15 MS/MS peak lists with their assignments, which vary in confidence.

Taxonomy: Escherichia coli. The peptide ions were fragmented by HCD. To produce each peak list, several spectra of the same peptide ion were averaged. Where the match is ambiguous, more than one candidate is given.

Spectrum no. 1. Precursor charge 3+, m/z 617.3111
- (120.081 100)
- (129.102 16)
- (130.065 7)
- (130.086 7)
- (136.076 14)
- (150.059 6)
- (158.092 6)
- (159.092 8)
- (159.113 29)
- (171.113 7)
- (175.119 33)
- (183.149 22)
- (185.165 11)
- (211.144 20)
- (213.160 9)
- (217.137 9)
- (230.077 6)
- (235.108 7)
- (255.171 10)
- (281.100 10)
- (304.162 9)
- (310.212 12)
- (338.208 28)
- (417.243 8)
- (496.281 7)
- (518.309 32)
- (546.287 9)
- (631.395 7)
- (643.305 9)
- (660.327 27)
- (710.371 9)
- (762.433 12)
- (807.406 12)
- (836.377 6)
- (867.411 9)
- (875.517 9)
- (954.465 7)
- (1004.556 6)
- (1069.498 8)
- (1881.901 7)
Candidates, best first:
* NDMGLTN[+0.9840]VEIMIPFVR (prob. 0.85)
* N[+0.9840]DMGLTNVEIMIPFVR (prob. 0.05)
The doubt is over which residue is modified.
Modified residues: deamidation on N7
Intensity explained: 37%
Backbone bonds with an ion: 7 of 15
Order not fixed by the main ion series: N1-D2, M3-V8, P13-V15
Ions assigned (best match):
- F immonium, 120.081
- y1, 175.119
- y4, 518.309
- y6, 762.433
- y7, 875.517
- y5, 631.395
- b2, 230.077
- y8, 1004.556
- y1-NH3, 158.092

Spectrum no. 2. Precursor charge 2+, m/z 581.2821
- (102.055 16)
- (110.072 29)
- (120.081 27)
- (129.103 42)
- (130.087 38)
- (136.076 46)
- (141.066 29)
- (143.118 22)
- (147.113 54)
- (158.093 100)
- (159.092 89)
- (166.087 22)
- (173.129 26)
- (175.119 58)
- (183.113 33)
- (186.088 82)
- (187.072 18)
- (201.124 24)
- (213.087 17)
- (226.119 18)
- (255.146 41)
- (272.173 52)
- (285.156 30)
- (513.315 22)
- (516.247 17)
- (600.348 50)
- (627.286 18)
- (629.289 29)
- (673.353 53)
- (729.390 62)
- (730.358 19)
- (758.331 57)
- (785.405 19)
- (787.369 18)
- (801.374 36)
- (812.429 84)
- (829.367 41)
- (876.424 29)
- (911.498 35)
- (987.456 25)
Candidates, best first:
* N[+0.9840]AVM[+15.9949]ESLQPR (prob. 0.99)
Modified residues: deamidation on N1 and oxidation on M4
Intensity explained: 39%
Backbone bonds with an ion: 7 of 9
Order not fixed by the main ion series: N1-A2, L7-Q8
Ions assigned:
- y1-NH3, 158.093
- y7-CH4SO, 812.429
- y6, 729.390
- y1, 175.119
- y2, 272.173
- y5, 600.348
- y2-NH3, 255.146
- y8-CH4SO, 911.498
- y7, 876.424
- b9, 987.456
- y4, 513.315
- b2, 187.072
- E immonium, 102.055

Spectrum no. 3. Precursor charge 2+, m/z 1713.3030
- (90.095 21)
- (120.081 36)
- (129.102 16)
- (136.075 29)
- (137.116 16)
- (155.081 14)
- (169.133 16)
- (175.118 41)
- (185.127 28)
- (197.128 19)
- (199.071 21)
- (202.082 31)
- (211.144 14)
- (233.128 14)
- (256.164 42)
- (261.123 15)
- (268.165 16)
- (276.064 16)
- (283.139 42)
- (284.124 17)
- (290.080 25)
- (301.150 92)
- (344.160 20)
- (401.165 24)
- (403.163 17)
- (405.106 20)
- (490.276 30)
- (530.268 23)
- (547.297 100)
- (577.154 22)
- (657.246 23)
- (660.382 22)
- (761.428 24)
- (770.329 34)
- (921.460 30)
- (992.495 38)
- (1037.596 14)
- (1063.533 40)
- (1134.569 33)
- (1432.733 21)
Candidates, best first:
* NSVIGDDC[+57.0215]EISPYTVVEDANLAAAC[+57.0215]TIGPFAR (prob. 0.90)
Modified residues: carbamidomethylation on C8 and carbamidomethylation on C25
Intensity explained: 79%
Backbone bonds with an ion: 12 of 31
Order not fixed by the main ion series: N1-S2, I4-D18, A19-L21, P29-A31
Ions assigned:
- y5, 547.297
- b3, 301.150
- b3-H2O, 283.139
- int. LAA, 256.164
- y1, 175.118
- y10, 1063.533
- y9, 992.495
- F immonium, 120.081
- y11, 1134.569
- b2, 202.082
- y4, 490.276
- y8, 921.460
- Y immonium, 136.075
- int. LA, 185.127
- int. C[+57.0215]E, 290.080
- int. IGDD, 401.165
- y7, 761.428
- y5-NH3, 530.268
- y6, 660.382
- y14, 1432.733
- int. DC[+57.0215]E, 405.106
- b3-NH3, 284.124
- int. C[+57.0215]EI, 403.163
- int. IGP, 268.165
- int. DC[+57.0215], 276.064
- int. PY, 261.123
- int. GP, 155.081
- int. PY-CO, 233.128

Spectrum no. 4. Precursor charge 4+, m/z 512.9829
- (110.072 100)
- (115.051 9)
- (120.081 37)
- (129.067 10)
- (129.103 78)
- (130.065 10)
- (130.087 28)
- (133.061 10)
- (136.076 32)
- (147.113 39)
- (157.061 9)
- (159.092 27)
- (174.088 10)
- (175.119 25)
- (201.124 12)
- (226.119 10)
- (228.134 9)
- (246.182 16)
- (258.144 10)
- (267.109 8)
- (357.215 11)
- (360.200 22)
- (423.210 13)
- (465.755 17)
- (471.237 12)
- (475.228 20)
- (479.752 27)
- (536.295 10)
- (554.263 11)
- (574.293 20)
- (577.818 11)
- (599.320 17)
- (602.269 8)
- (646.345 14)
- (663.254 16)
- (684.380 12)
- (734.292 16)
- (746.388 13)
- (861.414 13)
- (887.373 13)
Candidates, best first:
* NSWHAN[+0.9840]KGEYDFSHEVK (prob. 0.45)
* N[+0.9840]SWHANKGEYDFSHEVK (prob. 0.40)
The doubt is over which residue is modified.
Ions assigned (best match):
- H immonium, 110.072
- y1-H2O, 129.103
- y1, 147.113
- F immonium, 120.081
- Y immonium, 136.076
- y1-NH3, 130.087
- W immonium, 159.092
- y5, 599.320
- y2, 246.182
- y7, 861.414
- y6, 746.388
- y3-H2O, 357.215
- a2, 174.088
- int. HE, 267.109

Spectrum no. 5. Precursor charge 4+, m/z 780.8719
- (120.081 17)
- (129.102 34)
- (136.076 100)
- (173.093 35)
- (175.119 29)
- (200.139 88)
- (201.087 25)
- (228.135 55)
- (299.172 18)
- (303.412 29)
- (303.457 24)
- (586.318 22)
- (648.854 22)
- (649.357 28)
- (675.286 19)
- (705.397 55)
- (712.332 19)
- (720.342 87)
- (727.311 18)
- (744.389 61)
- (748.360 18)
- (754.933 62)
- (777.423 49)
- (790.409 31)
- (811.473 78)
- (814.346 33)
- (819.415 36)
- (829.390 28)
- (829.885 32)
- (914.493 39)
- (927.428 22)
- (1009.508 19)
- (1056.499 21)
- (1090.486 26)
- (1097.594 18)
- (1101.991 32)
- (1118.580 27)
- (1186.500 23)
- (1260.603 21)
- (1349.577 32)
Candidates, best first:
* NLAQQKPN[+0.9840]DPEQVYAYGLYLSGHDQDR (prob. 0.80)
* NLAQQKPNDPEQ[+0.9840]VYAYGLYLSGHDQDR (prob. 0.05)
The doubt is over which residue is modified.
Ions assigned (best match):
- Y immonium, 136.076
- a2, 200.139
- b2, 228.135
- y7, 814.346
- y14^2+ iso1, 829.885
- y1, 175.119
- y14^2+, 829.390
- y9, 1090.486
- y8, 927.428
- y11, 1260.603
- y12^2+, 712.332
- y6, 727.311
- b3, 299.172

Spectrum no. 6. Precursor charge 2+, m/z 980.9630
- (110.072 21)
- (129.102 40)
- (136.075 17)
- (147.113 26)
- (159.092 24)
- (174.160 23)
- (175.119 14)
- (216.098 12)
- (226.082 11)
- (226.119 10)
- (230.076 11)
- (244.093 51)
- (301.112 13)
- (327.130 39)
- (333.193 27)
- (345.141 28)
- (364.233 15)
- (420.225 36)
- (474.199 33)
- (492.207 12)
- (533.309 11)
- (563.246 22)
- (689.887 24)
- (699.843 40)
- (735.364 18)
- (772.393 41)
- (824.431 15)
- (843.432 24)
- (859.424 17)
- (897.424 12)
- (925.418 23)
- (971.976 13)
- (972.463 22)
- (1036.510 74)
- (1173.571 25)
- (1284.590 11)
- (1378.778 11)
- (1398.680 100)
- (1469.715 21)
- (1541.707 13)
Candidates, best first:
* NETFAPQHPDQYLSWK (prob. 0.99)
Modified residues: none
Intensity explained: 79%
Backbone bonds with an ion: 11 of 15
Order not fixed by the main ion series: N1-E2, P6-Q7, P9-D10, Q11-Y12
Ions assigned:
- y11, 1398.680
- y8, 1036.510
- b2, 244.093
- y11^2+, 699.843
- y1-H2O, 129.102
- b3-H2O, 327.130
- y3, 420.225
- b4-H2O, 474.199
- b3, 345.141
- y2, 333.193
- y1, 147.113
- y9, 1173.571
- W immonium, 159.092
- b8, 925.418
- b5, 563.246
- H immonium, 110.072
- y12, 1469.715
- y12^2+, 735.364
- Y immonium, 136.075
- y14^2+, 859.424
- y6, 824.431
- b13, 1541.707
- a8, 897.424
- b4, 492.207
- a2, 216.098
- y10-NH3, 1284.590
- b2-H2O, 226.082
- y4, 533.309
- int. PQ, 226.119

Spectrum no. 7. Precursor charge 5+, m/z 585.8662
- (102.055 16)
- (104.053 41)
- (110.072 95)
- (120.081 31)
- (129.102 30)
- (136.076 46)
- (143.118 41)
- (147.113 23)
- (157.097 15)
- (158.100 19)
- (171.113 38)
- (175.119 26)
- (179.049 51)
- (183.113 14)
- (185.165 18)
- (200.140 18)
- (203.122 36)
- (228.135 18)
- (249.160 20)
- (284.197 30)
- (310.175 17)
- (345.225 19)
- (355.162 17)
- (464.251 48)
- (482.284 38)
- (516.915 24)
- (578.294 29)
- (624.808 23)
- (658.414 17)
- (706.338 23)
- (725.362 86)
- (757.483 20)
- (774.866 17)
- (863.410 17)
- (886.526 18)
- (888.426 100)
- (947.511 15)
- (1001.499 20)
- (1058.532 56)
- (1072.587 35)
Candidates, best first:
* MVDFHGWM[+15.9949]M[+15.9949]PLHYGSQIDEHHAVR (prob. 0.35)
* M[+15.9949]VDFHGWM[+15.9949]MPLHYGSQIDEHHAVR (prob. 0.30)
* M[+15.9949]VDFHGWMM[+15.9949]PLHYGSQIDEHHAVR (prob. 0.25)
The doubt is over which residue is modified.
Ions assigned (best match):
- H immonium, 110.072
- Y immonium, 136.076
- M immonium, 104.053
- y4, 482.284
- a2, 203.122
- F immonium, 120.081
- y1, 175.119
- y13^3+, 516.915
- y12^2+, 706.338
- y11^2+, 624.808
- y3, 345.225
- y5^2+, 310.175
- y7, 863.410
- y13^2+, 774.866
- E immonium, 102.055

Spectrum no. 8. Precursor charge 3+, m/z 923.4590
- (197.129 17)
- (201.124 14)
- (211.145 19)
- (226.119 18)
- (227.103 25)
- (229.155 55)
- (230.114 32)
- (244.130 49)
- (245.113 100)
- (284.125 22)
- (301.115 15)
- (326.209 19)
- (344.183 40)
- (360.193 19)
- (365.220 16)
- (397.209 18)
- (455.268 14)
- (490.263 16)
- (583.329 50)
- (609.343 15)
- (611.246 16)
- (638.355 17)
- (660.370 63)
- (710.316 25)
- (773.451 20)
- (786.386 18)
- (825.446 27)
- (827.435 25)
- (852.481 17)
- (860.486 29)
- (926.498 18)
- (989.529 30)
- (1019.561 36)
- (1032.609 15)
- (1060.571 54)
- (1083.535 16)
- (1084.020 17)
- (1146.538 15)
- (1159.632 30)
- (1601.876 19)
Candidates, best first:
* N[+0.9840]GQYFVSPDN[+0.9840]GTLTLVAESLGIESVR (prob. 0.90)
Modified residues: deamidation on N1 and deamidation on N10
Intensity explained: 27%
Backbone bonds with an ion: 10 of 25
Order not fixed by the main ion series: N1-Q3, Y4-F5, S7-L15, G21-I22, E23-R26
Ions assigned:
- y6, 660.370
- y10, 1060.571
- y11, 1159.632
- y9, 989.529
- y8, 860.486
- b6, 710.316
- y7, 773.451
- y4, 490.263
- b5, 611.246
- b3, 301.115

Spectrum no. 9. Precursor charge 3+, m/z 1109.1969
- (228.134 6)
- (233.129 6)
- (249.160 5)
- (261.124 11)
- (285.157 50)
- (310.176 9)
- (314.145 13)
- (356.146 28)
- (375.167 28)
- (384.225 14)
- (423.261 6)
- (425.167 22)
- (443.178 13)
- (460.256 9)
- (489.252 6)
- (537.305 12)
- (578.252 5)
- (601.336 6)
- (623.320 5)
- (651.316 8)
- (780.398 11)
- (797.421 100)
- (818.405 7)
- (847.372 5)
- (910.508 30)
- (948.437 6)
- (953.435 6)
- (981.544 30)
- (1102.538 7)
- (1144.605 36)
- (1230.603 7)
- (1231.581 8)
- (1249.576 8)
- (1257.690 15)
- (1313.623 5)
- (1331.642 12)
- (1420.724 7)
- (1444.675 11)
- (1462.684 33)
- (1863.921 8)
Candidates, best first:
* NVAVFDTAFHQ[+0.9840]TMPEESYLYALPYNLYK (prob. 0.95)
Modified residues: deamidation on Q11
Intensity explained: 81%
Backbone bonds with an ion: 15 of 27
Order not fixed by the main ion series: N1-A3, F5-A8, F9-H10, T12-S17, Y27-K28
Ions assigned:
- y6, 797.421
- b3, 285.157
- y9, 1144.605
- y24-H2O^2+, 1462.684
- y7, 910.508
- y8, 981.544
- int. PEE, 356.146
- int. PYN, 375.167
- y10, 1257.690
- b4, 384.225
- int. PEES, 443.178
- y4, 537.305
- y22-H2O^2+, 1331.642
- int. PY, 261.124
- y6-NH3, 780.398
- y2, 310.176
- b11, 1231.581
- int. PYNLY, 651.316
- b8, 818.405
- b10, 1102.538
- b17^2+, 953.435
- int. PY-CO, 233.129
- int. NL, 228.134
- b9-NH3, 948.437
- y3, 423.261
- b23^2+, 1313.623

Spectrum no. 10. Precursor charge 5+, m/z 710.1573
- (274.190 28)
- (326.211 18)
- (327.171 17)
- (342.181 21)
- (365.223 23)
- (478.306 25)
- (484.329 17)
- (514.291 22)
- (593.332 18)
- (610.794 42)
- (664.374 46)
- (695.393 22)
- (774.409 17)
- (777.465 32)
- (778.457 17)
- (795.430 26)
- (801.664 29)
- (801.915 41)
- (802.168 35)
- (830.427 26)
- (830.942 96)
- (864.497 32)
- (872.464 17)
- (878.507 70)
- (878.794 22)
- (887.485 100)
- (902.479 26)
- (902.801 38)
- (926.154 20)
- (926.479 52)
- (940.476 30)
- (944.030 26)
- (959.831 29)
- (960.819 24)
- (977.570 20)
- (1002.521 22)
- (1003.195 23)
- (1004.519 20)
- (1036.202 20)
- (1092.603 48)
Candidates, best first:
* N[+0.9840]IN[+0.9840]PTQTAAWQALQKHFDEMKDVTIADLFAK (prob. 0.98)
Modified residues: deamidation on N1 and deamidation on N3
Intensity explained: 47%
Backbone bonds with an ion: 16 of 30
Order not fixed by the main ion series: N1-P4, W10-Q14, H16-K21, F29-K31
Ions assigned:
- y8, 878.507
- y24^3+ iso1, 926.479
- y10, 1092.603
- y6, 664.374
- y23^3+ iso1, 902.801
- y7, 777.465
- y16^2+, 940.476
- y25^3+, 959.831
- y23^3+, 902.479
- y4, 478.306
- y3, 365.223
- y26^3+, 1002.521
- y22^3+, 878.794
- y17^2+, 1004.519
- y27^3+, 1036.202
- y24^3+, 926.154
- y9, 977.570
- y5, 593.332
- int. PTQ, 327.171
- y7 iso1, 778.457

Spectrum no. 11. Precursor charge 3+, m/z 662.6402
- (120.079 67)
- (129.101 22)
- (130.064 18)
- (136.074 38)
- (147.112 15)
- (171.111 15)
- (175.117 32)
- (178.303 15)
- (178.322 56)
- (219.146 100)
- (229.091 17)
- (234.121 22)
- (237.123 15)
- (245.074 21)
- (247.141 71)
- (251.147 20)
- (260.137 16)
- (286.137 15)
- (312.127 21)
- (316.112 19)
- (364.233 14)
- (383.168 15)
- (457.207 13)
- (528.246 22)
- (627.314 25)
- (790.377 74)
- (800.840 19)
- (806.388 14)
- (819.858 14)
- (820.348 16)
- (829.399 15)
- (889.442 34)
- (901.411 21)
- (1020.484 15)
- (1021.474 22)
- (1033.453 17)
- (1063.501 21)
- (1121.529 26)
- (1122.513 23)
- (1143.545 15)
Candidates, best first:
* NNTAPAPWTYDNIAYM[+15.9949]K (prob. 0.90)
Modified residues: oxidation on M16
Intensity explained: 19%
Backbone bonds with an ion: 5 of 16
Order not fixed by the main ion series: T3-T9, Y10-I13, Y15-M16
Ions assigned:
- Y immonium, 136.074
- y4, 528.246
- y1-H2O, 129.101
- b3-H2O, 312.127
- y8, 1033.453
- b2, 229.091
- y1, 147.112
- b4-H2O, 383.168
- y7-CH4SO, 806.388
- y3, 457.207

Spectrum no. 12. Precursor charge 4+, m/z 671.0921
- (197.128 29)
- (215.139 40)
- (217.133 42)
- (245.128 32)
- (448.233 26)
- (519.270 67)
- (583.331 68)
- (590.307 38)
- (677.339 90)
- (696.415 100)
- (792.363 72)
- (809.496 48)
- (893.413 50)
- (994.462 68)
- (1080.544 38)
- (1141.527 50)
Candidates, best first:
* NNRVVILSAGTGNPFFTTDSAAC[+57.0215]LR (prob. 0.90)
Modified residues: carbamidomethylation on C23
Intensity explained: 88%
Backbone bonds with an ion: 11 of 24
Order not fixed by the main ion series: N1-V5, S8-F15, C23-R25
Ions assigned:
- b6, 696.415
- y6, 677.339
- y7, 792.363
- b5, 583.331
- y9, 994.462
- y4, 519.270
- y10, 1141.527
- y8, 893.413
- b7, 809.496
- int. PF-CO, 217.133
- y5, 590.307
- int. PF, 245.128
- y3, 448.233

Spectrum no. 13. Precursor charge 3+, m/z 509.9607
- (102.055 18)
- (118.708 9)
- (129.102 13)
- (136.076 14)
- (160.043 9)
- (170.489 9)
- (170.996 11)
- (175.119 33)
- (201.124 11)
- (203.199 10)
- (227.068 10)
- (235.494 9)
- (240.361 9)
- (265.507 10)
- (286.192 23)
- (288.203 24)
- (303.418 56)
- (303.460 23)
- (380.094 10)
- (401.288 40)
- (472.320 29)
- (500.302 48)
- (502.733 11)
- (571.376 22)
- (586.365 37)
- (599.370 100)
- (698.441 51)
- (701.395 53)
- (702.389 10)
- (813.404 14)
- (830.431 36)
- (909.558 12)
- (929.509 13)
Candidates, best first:
* MRVLVVEDNALLR (prob. 0.99)
Modified residues: none
Intensity explained: 67%
Backbone bonds with an ion: 9 of 12
Order not fixed by the main ion series: M1-L4
Ions assigned:
- b5, 599.370
- y6, 701.395
- b6, 698.441
- b4, 500.302
- y3, 401.288
- y5, 586.365
- y7, 830.431
- y1, 175.119
- y4, 472.320
- y2, 288.203
- a5, 571.376
- E immonium, 102.055
- y7-NH3, 813.404
- y8, 929.509
- y6 iso1, 702.389

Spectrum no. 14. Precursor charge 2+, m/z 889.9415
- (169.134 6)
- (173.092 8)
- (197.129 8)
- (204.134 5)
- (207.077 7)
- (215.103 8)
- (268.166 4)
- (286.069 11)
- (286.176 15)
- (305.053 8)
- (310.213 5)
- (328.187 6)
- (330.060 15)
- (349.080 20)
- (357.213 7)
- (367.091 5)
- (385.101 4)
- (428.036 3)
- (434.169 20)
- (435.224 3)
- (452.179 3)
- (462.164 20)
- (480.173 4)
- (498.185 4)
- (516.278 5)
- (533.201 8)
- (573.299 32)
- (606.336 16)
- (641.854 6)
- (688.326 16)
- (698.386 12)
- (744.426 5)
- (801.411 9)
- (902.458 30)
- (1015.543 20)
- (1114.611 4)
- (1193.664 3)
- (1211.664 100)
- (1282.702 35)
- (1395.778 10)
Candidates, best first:
* MT[+79.9663]AIAPVITIDGPSGAGK (prob. 0.99)
Modified residues: phosphorylation on T2
Intensity explained: 61%
Backbone bonds with an ion: 11 of 17
Order not fixed by the main ion series: M1-A3, P13-A16, G17-K18
Ions assigned:
- y13, 1211.664
- y14, 1282.702
- y7, 573.299
- y10, 902.458
- y11, 1015.543
- y8, 688.326
- y13^2+, 606.336
- y15, 1395.778
- y9, 801.411
- int. PV, 197.129
- int. PV-CO, 169.134
- y14^2+, 641.854
- y6, 516.278
- int. PVI, 310.213
- y2, 204.134
- y12, 1114.611
- int. APV, 268.166
- y13-H2O, 1193.664

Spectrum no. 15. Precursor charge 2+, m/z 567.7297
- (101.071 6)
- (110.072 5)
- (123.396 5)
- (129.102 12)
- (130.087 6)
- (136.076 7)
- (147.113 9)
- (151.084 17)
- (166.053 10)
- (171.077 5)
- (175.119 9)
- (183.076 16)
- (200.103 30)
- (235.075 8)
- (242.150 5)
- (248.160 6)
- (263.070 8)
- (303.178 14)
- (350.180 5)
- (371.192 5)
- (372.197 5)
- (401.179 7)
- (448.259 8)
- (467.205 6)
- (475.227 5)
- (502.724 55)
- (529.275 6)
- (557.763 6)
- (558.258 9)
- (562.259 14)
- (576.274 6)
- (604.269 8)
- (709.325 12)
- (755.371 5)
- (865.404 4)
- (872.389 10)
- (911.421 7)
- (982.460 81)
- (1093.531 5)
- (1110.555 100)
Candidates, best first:
* N[+0.9840]M[+15.9949]YFSGDGAR (prob. 0.99)
Modified residues: deamidation on N1 and oxidation on M2
Intensity explained: 17%
Backbone bonds with an ion: 6 of 9
Order not fixed by the main ion series: N1-M2, G6-D7, G8-A9
Ions assigned:
- y3, 303.178
- y6, 562.259
- y7, 709.325
- y8, 872.389
- y1, 175.119
- b2, 263.070
- a2, 235.075
- Y immonium, 136.076
- y4-NH3, 401.179
- y5, 475.227